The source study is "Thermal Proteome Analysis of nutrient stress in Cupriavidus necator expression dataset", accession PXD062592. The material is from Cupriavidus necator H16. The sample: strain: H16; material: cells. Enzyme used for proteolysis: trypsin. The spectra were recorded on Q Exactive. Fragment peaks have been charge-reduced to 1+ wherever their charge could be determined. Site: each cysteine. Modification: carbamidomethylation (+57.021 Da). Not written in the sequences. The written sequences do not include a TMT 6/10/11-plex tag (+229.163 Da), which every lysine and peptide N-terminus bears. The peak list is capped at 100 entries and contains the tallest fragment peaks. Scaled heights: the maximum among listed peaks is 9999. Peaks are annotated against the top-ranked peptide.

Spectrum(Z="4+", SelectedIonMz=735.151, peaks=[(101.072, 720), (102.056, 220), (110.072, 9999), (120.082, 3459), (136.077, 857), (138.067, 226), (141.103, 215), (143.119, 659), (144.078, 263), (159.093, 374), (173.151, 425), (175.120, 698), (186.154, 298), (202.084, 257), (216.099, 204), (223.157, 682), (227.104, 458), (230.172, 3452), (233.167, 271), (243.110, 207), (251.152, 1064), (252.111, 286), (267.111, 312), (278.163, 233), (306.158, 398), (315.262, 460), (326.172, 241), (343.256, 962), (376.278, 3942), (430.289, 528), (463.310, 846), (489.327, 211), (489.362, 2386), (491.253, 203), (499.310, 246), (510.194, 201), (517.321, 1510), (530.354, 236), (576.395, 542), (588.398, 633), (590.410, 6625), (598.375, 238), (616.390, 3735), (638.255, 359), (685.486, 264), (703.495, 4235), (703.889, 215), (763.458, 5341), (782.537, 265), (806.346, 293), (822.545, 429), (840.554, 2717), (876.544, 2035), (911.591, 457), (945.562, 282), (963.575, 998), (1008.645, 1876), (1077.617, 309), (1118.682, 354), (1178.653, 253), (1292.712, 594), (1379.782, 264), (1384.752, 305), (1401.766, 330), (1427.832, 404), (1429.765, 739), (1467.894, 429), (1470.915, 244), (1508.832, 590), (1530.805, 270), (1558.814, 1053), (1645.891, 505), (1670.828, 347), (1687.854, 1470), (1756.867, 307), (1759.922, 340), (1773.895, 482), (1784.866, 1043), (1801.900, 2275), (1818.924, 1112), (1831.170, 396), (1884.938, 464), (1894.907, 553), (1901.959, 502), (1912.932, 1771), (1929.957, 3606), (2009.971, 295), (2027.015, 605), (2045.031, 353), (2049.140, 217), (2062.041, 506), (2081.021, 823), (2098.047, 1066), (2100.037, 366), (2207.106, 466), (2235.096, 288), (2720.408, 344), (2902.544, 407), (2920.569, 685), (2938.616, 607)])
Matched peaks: 376.278 is y1; 489.362 is y2; 590.410 is y3; 703.495 is y4; 840.554 is y5; 911.591 is y6; 1008.645 is y7; 1379.782 is y10; 1508.832 is y11; 1645.891 is y12; 1759.922 is y13; 343.256 is b1; 430.289 is b2; 517.321 is b3; 616.390 is b4; 763.458 is b5; 876.544 is b6; 963.575 is b7; 1077.617 is b8; 1292.712 is b10; 1429.765 is b11; 1558.814 is b12; 1687.854 is b13; 1801.900 is b14; 1929.957 is b15; 2027.015 is b16; 2098.047 is b17; 2235.096 is b18; 685.486 is y4-H2O; 822.545 is y5-H2O; 2045.031 is y16-NH3; 499.310 is b3-H2O; 598.375 is b4-H2O; 945.562 is b7-H2O; 1670.828 is b13-NH3; 1784.866 is b14-NH3; 1912.932 is b15-NH3; 2009.971 is b16-NH3; 2081.021 is b17-NH3; 315.262 is a1; 489.327 is a3; 588.398 is a4; 1401.766 is a11; 1773.895 is a14; 1901.959 is a15; 2207.106 is a18; 202.084 is internal-SN; 216.099 is internal-NT; 223.157 is internal-HL-CO; 243.110 is internal-NQ; 251.152 is internal-HL; 252.111 is internal-NH; 267.111 is internal-HE; 306.158 is internal-PAH; 510.194 is internal-NHEE; 101.072 is Q immonium; 102.056 is E immonium; 110.072 is H immonium; 120.082 is F immonium; 230.172 is whole tag
ID: LSSVFISNTNHEENQPAHLTLK (confident, 99%)
Chemical formula: C124[13C]8H211N33[15N]2O40 | Matched intensity: 83% | Bond coverage: 21 of 21 | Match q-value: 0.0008 | From protein: Electron transfer flavoprotein-ubiquinone oxidoreductase (fixC, Q0KC07) | Location: 464-485 | Protein's organism: Cupriavidus necator | Order taken from the database: none